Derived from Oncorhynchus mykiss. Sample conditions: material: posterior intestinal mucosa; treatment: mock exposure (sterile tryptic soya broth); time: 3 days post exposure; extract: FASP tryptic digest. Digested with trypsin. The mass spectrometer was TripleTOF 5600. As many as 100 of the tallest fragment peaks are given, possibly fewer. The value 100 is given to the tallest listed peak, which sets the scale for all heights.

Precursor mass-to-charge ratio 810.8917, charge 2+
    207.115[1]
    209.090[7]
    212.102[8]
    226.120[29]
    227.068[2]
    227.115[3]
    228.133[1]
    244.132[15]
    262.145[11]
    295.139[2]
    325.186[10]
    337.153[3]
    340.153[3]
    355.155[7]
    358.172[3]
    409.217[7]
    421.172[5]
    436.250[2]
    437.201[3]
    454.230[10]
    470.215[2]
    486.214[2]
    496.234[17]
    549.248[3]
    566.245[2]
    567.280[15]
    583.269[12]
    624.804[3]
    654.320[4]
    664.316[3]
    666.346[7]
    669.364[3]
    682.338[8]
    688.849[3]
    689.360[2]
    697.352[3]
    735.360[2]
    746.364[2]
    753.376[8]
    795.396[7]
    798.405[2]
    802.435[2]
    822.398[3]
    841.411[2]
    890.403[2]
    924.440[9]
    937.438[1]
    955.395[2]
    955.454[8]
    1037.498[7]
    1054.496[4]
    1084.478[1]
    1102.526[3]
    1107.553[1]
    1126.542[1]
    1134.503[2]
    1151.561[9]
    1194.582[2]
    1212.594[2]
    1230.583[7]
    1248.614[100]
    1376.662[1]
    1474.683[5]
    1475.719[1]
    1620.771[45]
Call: [Acetyl]-SDKPNLEEVASFDK
Conf.: 0.99
Mods: acetylation on the N-terminus | Formula: C70H109N17O27 | Theoretical neutral mass: 1619.7679 Da | Error: +0.6 ppm | Explained intensity: 73% | Backbone bonds with an ion: 12 of 13
Ions assigned: int. PN 212.102, b2-H2O 227.068, int. NL 228.133, y2-H2O 244.132, int. PNL 325.186, b3-H2O 355.155, int. ASFD 421.172, int. PNLE 454.230, b4 470.215, y4 496.234, y5 567.280, int. PNLEE 583.269, y11^2 624.804, y6 666.346, int. PNLEEV 682.338, y12^2 688.849, b6 697.352, y13^2 746.364, y7 795.396, y8 924.440, b8-H2O 937.438, b8 955.454, y9 1037.498, b9 1054.496, b10-H2O 1107.553, y10 1151.561, b11-H2O 1194.582, b11 1212.594, y11-H2O 1230.583, y11 1248.614, b13 1474.683, precursor 1620.771